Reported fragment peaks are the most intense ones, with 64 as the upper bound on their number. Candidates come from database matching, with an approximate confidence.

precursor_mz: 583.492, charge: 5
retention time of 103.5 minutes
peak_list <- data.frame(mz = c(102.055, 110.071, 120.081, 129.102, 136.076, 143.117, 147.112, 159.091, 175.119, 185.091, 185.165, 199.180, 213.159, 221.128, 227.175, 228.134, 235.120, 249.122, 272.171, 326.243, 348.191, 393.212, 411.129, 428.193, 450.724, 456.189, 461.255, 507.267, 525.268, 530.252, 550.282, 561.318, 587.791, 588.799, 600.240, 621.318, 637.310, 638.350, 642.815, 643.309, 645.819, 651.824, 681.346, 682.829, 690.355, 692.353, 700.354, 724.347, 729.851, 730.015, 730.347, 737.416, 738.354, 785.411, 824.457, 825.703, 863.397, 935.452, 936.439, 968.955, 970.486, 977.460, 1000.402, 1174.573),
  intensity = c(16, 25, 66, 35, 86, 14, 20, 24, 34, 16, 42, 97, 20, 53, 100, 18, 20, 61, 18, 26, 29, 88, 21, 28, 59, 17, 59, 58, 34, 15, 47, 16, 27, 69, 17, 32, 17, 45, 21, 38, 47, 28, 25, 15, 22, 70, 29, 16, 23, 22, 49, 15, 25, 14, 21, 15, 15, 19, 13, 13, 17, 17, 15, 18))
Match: LLVLDGDPHSDYINANYIDGYHRPR
Est. probability: 99%
Mods: none; Molecular formula: C130H193N37O40; Calculated monoisotopic mass: 2912.4206 Da; Explained intensity: 49%; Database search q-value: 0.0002; Order taken from the database: D5-D7, P8-H9, S10-I13, N14-A15, G20-R23
Peak labels: 175.12 [y1], 272.17 [y2], 785.41 [y6], 393.21 [y6²⁺], 450.72 [y7²⁺], 507.27 [y8²⁺], 588.80 [y9²⁺], 645.82 [y10²⁺], 738.35 [y12²⁺], 977.46 [y16²⁺], 730.02 [y18³⁺], 825.70 [y21³⁺], 863.40 [y22³⁺], 227.18 [b2], 326.24 [b3], 637.31 [y10-NH3²⁺], 729.85 [y12-NH3²⁺], 968.96 [y16-NH3²⁺], 199.18 [a2], 185.17 [LV-CO internal], 213.16 [LV internal], 228.13 [IN internal], 235.12 [PH internal], 600.24 [PHSDY internal], 110.07 [imm. H], 136.08 [imm. Y], 730.35 [y18³⁺ iso1]

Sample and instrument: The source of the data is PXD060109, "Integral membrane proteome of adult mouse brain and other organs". Sample species: Mus musculus. The protease used was trypsin.